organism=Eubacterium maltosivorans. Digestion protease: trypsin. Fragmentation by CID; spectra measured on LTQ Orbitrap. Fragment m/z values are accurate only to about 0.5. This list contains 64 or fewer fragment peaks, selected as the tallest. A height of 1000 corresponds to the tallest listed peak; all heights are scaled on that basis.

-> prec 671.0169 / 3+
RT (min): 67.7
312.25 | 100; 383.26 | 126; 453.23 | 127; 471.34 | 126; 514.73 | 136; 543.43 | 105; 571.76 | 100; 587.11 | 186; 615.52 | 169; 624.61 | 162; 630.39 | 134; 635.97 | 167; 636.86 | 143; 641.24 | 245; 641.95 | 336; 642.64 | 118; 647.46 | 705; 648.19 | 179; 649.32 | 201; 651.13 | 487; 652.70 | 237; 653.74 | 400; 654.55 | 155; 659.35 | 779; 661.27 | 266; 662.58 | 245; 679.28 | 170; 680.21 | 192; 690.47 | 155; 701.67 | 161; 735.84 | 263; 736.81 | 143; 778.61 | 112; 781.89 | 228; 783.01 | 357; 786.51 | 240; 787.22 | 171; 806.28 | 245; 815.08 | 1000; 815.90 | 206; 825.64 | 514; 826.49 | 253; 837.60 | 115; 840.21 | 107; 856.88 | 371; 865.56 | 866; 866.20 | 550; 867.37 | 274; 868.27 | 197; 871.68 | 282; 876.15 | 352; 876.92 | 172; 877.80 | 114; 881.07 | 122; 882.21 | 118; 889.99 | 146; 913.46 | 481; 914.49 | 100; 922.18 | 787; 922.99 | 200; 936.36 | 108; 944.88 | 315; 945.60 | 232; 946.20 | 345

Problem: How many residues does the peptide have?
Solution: Residues: 21.

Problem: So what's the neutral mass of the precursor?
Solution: That works out to 2010.029 Da: (m/z − 1.00728) × 3.

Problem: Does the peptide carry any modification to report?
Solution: Nope.

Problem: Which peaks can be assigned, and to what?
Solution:
543.43  y5
690.47  y6 +F
514.73  y10^2
571.76  y11^2 +N
615.52  y12^2 +S
651.13  y13^2 +A
679.28  y14^2 +G
735.84  y15^2 +I
786.51  y16^2 +T
815.08  y17^2 +G
865.56  y18^2 +T
922.18  y19^2 +L
647.46  y20^3 +P
383.26  b4
661.27  b15^2

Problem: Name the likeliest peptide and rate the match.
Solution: {"APLTGTIGASNSGGHFGPELK": 0.99}

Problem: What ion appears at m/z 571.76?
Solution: m/z 571.76 is identified as y11^2, representing the last 11 residues (NSGGHFGPELK), charge 2+.

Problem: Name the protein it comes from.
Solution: Aldehyde ferredoxin oxidoreductase (CPZ25_002030, A0A4P9C438), residues 83 to 103.

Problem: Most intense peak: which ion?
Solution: m/z 815.08 is assigned as y17^2, that is, the last 17 residues (GTIGASNSGGHFGPELK), charge 2+.